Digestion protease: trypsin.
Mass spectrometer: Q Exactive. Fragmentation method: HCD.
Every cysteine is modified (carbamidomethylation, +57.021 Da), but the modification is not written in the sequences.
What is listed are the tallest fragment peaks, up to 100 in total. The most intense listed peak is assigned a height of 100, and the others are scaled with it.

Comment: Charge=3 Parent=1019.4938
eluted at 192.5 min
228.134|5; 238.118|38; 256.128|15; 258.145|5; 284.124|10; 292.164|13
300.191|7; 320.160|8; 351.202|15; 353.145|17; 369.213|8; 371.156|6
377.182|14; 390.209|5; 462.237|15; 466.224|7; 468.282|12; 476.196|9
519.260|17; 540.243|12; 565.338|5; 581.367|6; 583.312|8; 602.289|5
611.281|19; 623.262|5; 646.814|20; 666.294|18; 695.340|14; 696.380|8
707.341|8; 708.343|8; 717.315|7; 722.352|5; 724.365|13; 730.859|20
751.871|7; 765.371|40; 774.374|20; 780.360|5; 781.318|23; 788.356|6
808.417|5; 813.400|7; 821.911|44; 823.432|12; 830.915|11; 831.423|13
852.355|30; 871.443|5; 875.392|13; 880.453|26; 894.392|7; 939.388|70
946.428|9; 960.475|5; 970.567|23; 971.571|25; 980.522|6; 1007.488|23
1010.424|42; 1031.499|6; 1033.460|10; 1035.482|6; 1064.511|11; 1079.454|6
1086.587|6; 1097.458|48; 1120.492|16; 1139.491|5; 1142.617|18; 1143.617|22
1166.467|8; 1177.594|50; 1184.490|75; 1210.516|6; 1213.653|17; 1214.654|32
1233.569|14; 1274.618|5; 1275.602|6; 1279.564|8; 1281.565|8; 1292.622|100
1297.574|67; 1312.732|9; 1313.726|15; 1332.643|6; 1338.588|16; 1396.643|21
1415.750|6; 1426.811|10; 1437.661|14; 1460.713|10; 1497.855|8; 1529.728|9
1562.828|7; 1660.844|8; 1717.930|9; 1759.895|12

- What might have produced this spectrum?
  SAVANAEHNLGLDPASLVISSASADM[+15.9949]GPSMK 99%

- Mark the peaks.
  y4 462.237
y5 519.260
y6 666.294
y7 781.318
y8 852.355
y9 939.388
y10 1010.424
y11 1097.458
y12 1184.490
y13 1297.574
y14 1396.643
b3 258.145
b8 780.360
b10 1007.488
b11 1064.511
b12 1177.594
b13 1292.622
b13++ 646.814
b14++ 695.340
b15 1460.713
b15++ 730.859
b16++ 774.374
b17++ 830.915
b18 1759.895
b18++ 880.453
y8-CH4SO 788.356
y9-CH4SO 875.392
y10-CH4SO 946.428
y11-CH4SO 1033.460
y11-H2O 1079.454
y12-CH4SO 1120.492
y13-CH4SO 1233.569
y13-H2O 1279.564
y14-CH4SO 1332.643
b13-H2O 1274.618
b13-NH3 1275.602
b15-NH3++ 722.352
b16-H2O 1529.728
b16-H2O++ 765.371
b17-H2O++ 821.911
b18-H2O++ 871.443
int NL 228.134
int PAS-H2O 238.118
int PAS 256.128
int DPA 284.124
int SLV 300.191
int PASL 369.213
int DPAS 371.156
int PASLV 468.282
int PASLVI 581.367
b17++ 13C 831.423

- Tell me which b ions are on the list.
  b3, b8, b10, b11, b12, b13, b14, b15, b16, b17 and b18.

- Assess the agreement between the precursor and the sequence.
  The calculated m/z equals 1019.4936; accordingly, the error equals +0.2 ppm.

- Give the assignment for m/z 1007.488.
  Peak at m/z 1007.488, assigned b10: the first 10 residues (SAVANAEHNL), charge 1+.

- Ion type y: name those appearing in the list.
  y4, y5, y6, y7, y8, y9, y10, y11, y12, y13 and y14.